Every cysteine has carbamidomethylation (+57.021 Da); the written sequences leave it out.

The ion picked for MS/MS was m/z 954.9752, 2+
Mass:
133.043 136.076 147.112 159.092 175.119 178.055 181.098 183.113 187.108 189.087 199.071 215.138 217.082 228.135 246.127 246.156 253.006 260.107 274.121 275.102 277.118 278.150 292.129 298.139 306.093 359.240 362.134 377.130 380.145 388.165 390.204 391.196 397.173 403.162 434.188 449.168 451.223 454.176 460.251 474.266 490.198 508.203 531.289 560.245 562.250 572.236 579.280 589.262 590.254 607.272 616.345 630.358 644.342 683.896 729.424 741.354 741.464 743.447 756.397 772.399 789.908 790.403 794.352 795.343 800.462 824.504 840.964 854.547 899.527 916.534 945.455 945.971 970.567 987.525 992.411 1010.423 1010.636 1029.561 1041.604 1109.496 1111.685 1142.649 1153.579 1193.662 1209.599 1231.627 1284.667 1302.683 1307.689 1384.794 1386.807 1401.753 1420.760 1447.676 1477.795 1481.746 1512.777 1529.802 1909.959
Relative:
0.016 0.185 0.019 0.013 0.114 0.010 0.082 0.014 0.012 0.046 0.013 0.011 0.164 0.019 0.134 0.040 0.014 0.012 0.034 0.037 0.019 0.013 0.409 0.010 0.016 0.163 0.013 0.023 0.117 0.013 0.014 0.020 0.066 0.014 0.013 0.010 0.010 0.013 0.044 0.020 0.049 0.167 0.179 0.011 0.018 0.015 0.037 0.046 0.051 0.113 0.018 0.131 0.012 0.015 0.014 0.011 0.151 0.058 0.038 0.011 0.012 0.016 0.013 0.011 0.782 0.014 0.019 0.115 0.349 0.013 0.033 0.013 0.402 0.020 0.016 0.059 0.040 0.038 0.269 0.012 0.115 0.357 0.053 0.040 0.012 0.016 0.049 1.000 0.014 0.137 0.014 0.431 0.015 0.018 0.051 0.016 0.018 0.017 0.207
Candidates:
- SEYQVCTAAVGLVGDIAR, high, 99%
Modifications: only the fixed ones
Elemental formula: C81H133N23O28S
Theoretical neutral mass: 1907.9411 Da
Mass error: -2.8 ppm
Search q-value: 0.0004
Protein: Importin N-terminal domain-containing protein (NEMVEDRAFT_v1g182805, A7RWP4)
Organism: Nematostella vectensis
Precursor neutral mass: 1907.936 Da
Order taken from the database: S1-E2
Matched peaks: 133.043 (immonium C(cam)), 136.076 (immonium Y), 175.119 (y1), 189.087 (a2), 199.071 (b2-H2O), 217.082 (b2), 228.135 (QV internal), 246.156 (y2), 260.107 (VC internal), 292.129 (YQ internal), 359.240 (y3), 362.134 (b3-H2O), 380.145 (b3), 388.165 (QVC internal), 391.196 (YQV internal), 474.266 (y4), 490.198 (b4-H2O), 508.203 (b4), 531.289 (y5), 579.280 (a5), 589.262 (b5-H2O), 607.272 (b5), 630.358 (y6), 743.447 (y7), 756.397 (y15-H2O(2+)), 800.462 (y8), 899.527 (y9), 945.971 (p-H2O(2+)), 970.567 (y10), 992.411 (b9-H2O), 1010.423 (b9), 1041.604 (y11), 1109.496 (b10), 1142.649 (y12), 1284.667 (y13-H2O), 1302.683 (y13), 1401.753 (y14), 1512.777 (y15-NH3), 1529.802 (y15)

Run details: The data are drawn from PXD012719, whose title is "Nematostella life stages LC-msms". Source organism: Nematostella vectensis. Digestion of the proteins employed trypsin. Measured on Q Exactive. Processing: isotope clusters collapsed and converted to charge 1; other peaks left as measured.